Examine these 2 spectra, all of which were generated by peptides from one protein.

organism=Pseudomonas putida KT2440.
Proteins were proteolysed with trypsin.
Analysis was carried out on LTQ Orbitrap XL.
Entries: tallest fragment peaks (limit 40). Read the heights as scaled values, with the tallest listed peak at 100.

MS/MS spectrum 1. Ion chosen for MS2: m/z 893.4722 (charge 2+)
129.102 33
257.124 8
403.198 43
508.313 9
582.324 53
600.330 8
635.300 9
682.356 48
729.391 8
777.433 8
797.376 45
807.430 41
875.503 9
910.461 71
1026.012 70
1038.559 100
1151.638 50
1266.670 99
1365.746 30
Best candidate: TATFVDIKIDSYGISR
ID confidence: 99%
Ion assignments:
129.102 33 unassigned
257.124 8 unassigned
403.198 43 b4-H2O+
508.313 9 unassigned
582.324 53 unassigned
600.330 8 unassigned
635.300 9 b6+
682.356 48 y6+
729.391 8 unassigned
777.433 8 unassigned
797.376 45 y7+
807.430 41 y14++
875.503 9 unassigned
910.461 71 y8+
1026.012 70 unassigned
1038.559 100 y9+
1151.638 50 y10+
1266.670 99 y11+
1365.746 30 y12+

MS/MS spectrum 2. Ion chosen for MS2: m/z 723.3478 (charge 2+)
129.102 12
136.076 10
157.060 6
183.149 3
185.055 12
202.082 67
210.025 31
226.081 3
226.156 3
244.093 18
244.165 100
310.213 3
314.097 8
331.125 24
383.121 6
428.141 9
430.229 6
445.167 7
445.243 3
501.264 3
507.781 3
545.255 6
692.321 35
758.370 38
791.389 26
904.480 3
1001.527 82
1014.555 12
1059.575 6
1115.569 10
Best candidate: SNENPIVFDADPK
ID confidence: 99%
Ion assignments:
129.102 12 y1-H2O+
136.076 10 unassigned
157.060 6 unassigned
183.149 3 unassigned
185.055 12 b2-NH3+
202.082 67 b2+
210.025 31 unassigned
226.081 3 internal-NE-H2O
226.156 3 y2-H2O+
244.093 18 internal-NE
244.165 100 y2+
310.213 3 internal-PIV
314.097 8 b3-NH3+
331.125 24 b3+
383.121 6 unassigned
428.141 9 b4-NH3+
430.229 6 y4+
445.167 7 b4+
445.243 3 unassigned
501.264 3 y9++
507.781 3 unassigned
545.255 6 y5+
692.321 35 y6+
758.370 38 unassigned
791.389 26 y7+
904.480 3 y8+
1001.527 82 y9+
1014.555 12 unassigned
1059.575 6 unassigned
1115.569 10 y10+

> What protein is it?
Uncharacterized protein (PP_5643, A0A140FWJ5).

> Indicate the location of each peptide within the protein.
TATFVDIKIDSYGISR (4-19), SNENPIVFDADPK (20-32).

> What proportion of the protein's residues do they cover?
Covered residues: 29/330 (9%).